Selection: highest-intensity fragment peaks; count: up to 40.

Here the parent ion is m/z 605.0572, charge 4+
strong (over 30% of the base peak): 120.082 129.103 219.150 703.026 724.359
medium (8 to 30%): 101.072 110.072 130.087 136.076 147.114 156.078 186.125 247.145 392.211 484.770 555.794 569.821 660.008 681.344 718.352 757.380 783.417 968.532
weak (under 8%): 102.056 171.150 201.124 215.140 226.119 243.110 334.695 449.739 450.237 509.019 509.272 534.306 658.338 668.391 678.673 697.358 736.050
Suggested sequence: FVEGAREVEM[Oxidation]DAVGKDGRVISH - 90%
Elemental formula: C102H165N31O35S
Calculated mass: 2416.1805 Da
Precursor mass error: +7.9 ppm
From protein: Carbamoyl-phosphate synthase [ammonia], mitochondrial (CPS1, P31327)
Protein's organism: Homo sapiens
Observed mass: 2416.200 Da
Order not fixed by the main ion series: G4-D11, G14-K15, G17-I20
Explained peaks: 156.08 -> y1 +H, 243.11 -> y2 +S, 668.39 -> y6, 334.70 -> y6²⁺, 783.42 -> y7 +D, 392.21 -> y7²⁺, 968.53 -> y9 +GK, 484.77 -> y9²⁺, 534.31 -> y10²⁺ +V, 569.82 -> y11²⁺ +A, 681.34 -> y19³⁺, 724.36 -> y20³⁺ +E, 757.38 -> y21³⁺ +V, 247.15 -> b2 +FV, 219.15 -> a2, 186.13 -> int GK, 201.12 -> int IS, 102.06 -> immonium E, 110.07 -> immonium H, 120.08 -> immonium F

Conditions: Sample organism: Homo sapiens. Sample details: method: Q Exactive, LC-MS/MS. Fragmentation by HCD.